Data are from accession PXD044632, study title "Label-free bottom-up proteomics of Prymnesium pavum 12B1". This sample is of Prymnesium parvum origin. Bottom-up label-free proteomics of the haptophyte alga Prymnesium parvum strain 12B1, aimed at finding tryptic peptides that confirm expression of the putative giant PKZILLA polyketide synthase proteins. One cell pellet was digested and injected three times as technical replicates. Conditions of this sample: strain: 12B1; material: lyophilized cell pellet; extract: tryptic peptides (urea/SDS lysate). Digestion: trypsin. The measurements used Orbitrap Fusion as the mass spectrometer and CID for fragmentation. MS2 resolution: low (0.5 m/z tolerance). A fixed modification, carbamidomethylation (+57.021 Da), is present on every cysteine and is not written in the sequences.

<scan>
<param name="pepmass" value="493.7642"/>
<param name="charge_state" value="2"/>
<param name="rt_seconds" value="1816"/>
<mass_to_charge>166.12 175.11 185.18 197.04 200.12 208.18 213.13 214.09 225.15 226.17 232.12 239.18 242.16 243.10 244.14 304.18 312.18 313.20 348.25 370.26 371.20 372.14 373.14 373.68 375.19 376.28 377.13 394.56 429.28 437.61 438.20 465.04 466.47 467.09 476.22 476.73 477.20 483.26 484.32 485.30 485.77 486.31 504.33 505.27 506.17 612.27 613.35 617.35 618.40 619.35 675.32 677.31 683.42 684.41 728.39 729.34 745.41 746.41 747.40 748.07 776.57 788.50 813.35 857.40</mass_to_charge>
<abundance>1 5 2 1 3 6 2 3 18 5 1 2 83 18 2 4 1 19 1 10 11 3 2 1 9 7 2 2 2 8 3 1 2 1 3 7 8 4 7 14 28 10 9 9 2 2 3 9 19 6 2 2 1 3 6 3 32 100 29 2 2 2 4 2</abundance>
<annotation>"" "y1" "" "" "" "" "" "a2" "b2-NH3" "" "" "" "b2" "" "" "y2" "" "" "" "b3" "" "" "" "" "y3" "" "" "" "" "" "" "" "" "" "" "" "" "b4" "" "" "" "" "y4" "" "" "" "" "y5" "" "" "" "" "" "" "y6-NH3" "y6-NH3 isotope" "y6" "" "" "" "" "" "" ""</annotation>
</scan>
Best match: LQQLEAER, very high
Formula: C41H71N13O15
Monoisotopic mass: 985.5193 Da
From protein: Acetyl-CoA carboxylase (AB1Y20_014521, A0AB34IBJ9)
Protein's organism: Prymnesium parvum
Neutral mass: 985.514 Da
Residues whose order the peaks leave open: L1-Q2